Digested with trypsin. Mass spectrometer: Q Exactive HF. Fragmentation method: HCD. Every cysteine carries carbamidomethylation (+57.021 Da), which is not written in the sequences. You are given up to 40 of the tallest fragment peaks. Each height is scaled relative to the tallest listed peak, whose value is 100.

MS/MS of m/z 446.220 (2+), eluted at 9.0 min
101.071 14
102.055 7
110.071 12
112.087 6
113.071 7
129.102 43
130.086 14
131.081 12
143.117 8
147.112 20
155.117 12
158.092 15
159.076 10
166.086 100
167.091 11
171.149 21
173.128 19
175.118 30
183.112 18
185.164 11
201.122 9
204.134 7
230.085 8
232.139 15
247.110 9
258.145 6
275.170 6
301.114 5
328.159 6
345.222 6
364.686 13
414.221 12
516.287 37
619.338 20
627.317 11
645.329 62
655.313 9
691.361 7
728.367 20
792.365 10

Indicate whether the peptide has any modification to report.
Yes, specifically oxidation on M2.

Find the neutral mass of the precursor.
In daltons, 890.425, from (m/z − 1.00728) × 2.

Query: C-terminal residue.
The residue is arginine (R).

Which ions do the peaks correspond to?
y_1 +R	175.118
y_2 +G	232.139
y_3 +L	345.222
y_5 +GN	516.287
y_6 +E	645.329
y_7 +M[+15.9949]	792.365
b_2 +VM[+15.9949]	247.110
y_1-NH3	158.092
y_6-H2O	627.317
y_7-CH4SO	728.367
b_2-CH4SO	183.112
prec-CH4SO²⁺	414.221
int EGN	301.114
immonium E	102.055
immonium R-NH3	112.087

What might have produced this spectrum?
VM[+15.9949]EGNLGR
Match probability: 0.99

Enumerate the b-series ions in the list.
b2.

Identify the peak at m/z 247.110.
The signal at m/z 247.110 is annotated b_2: the first 2 residues (VM), charge 1+.